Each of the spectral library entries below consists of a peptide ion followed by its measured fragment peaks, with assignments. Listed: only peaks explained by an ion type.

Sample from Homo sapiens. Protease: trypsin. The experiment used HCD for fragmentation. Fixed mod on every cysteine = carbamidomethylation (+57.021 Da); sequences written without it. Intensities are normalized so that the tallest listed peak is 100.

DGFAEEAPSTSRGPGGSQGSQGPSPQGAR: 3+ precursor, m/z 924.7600
> 1026.999/100 <y22++>
> 120.081/74 <immonium F>
> 1062.519/37 <y23++>
> 320.125/28 <b3>
> 1127.039/21 <y24++>
> 1191.557/15 <y25++>
> 769.398/15 <y8>
> 175.120/14 <y1>
> 201.088/13 <int(AE)>
> 1018.482/12 <y22-NH3++>
> 330.130/9 <int(AEE)>
> 712.374/9 <y7>
> 391.161/8 <b4>
> 1227.069/8 <y26++>
> 1118.526/8 <y24-NH3++>
> 1017.986/7 <y22-H2O++>
> 528.287/4 <y5>
> 978.476/4 <y21++>
> 1041.508/3 <y11>
> 1182.552/3 <y25-H2O++>
> 884.431/3 <y19++>
> 1524.698/3 <y17>
> 1053.993/3 <y23-NH3++>
> 226.119/3 <int(PQ)>
> 173.057/3 <b2>
> 173.093/3 <int(AE-CO)>
> 492.210/3 <a5>
> 520.204/3 <b5>
> 984.469/3 <y10>
> 1118.009/3 <y24-H2O++>
> 112.088/2 <immonium R-NH3>
> 502.197/2 <b5-H2O>
> 631.234/2 <b6-H2O>
> 102.055/2 <immonium E>
> 259.093/2 <int(EE)>
> 101.072/2 <immonium Q>
> 303.178/2 <y3>
> 312.120/2 <int(AEE-H2O)>
> 155.082/2 <int(GP)>
Estimated probability: 99%

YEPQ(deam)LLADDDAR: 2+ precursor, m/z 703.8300
> 775.358/100 <y7>
> 662.271/88 <y6>
> 1114.536/79 <y10>
> 246.156/67 <y2>
> 557.774/60 <y10++>
> 888.445/59 <y8>
> 227.102/56 <int(EP)>
> 265.118/56 <a2>
> 340.186/54 <int(PQ(deam)L)>
> 136.075/46 <immonium Y>
> 1017.485/28 <y9>
> 199.107/17 <int(EP-CO)>
> 293.112/15 <b2>
> 591.233/13 <y5>
> 695.316/11 <precursor-NH3++>
> 476.207/11 <y4>
> 453.271/8 <int(PQ(deam)LL)>
> 175.119/7 <y1>
Estimated probability: 90%